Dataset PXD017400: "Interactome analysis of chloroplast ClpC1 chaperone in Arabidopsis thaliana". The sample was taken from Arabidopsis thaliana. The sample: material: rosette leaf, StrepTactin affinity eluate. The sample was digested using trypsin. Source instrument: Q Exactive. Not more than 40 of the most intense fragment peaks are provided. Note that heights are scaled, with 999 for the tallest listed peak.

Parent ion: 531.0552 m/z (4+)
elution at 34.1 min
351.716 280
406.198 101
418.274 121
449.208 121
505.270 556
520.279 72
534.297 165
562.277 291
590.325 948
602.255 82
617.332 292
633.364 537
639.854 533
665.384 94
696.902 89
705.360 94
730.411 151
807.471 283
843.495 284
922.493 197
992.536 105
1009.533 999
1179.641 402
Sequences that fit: {"VKEYIPIVGISDFNKLSAK": "99%"}
Modifications: none
Chemical formula: C99H161N23O28
Theoretical neutral mass: 2120.1881 Da
Precursor error: +1.7 ppm
Intensity explained: 76%
Bond coverage: 9 of 18
Neutral mass: 2120.192 Da
Stretches of unproven order: V1-Y4, G9-I10, F13-K15, L16-K19
Matched peaks:
351.716 280 <unknown>
406.198 101 <int(EYI)>
418.274 121 <y4>
449.208 121 <unknown>
505.270 556 <y9²⁺>
520.279 72 <b4>
534.297 165 <unknown>
562.277 291 <unknown>
590.325 948 <y11²⁺>
602.255 82 <unknown>
617.332 292 <unknown>
633.364 537 <b5>
639.854 533 <y12²⁺>
665.384 94 <unknown>
696.902 89 <unknown>
705.360 94 <unknown>
730.411 151 <b6>
807.471 283 <y7>
843.495 284 <b7>
922.493 197 <y8>
992.536 105 <unknown>
1009.533 999 <y9>
1179.641 402 <y11>